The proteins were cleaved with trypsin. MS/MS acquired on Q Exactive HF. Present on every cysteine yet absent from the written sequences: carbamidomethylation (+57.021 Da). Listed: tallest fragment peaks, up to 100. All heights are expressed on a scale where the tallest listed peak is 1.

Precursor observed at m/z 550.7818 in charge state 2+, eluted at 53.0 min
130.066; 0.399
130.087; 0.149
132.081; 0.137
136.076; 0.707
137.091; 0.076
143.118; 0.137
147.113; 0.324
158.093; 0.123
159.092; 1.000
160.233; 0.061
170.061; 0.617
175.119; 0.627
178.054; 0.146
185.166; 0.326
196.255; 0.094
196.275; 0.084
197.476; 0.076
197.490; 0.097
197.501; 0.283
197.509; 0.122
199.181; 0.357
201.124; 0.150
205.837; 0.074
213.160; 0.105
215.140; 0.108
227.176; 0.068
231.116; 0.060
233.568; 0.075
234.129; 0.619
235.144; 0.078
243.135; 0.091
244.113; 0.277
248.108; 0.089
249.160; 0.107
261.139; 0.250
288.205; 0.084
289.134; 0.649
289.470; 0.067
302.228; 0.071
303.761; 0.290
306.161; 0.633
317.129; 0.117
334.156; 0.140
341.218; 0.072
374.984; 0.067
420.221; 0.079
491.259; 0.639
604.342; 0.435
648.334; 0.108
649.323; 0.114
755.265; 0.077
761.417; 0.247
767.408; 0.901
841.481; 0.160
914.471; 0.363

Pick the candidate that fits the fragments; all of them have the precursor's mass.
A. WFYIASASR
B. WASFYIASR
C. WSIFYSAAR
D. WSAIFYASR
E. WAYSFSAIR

A, namely WFYIASASR. Matched b and y fragment ions: 7 for A, 2 for B, 2 for C, 2 for D and 3 for E.

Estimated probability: 0.99
Annotation:
* 136.08 = Y immonium
* 158.09 = y1-NH3
* 159.09 = W immonium
* 175.12 = y1
* 306.16 = a2
* 334.16 = b2
* 420.22 = y4
* 491.26 = y5
* 604.34 = y6
* 767.41 = y7
* 914.47 = y8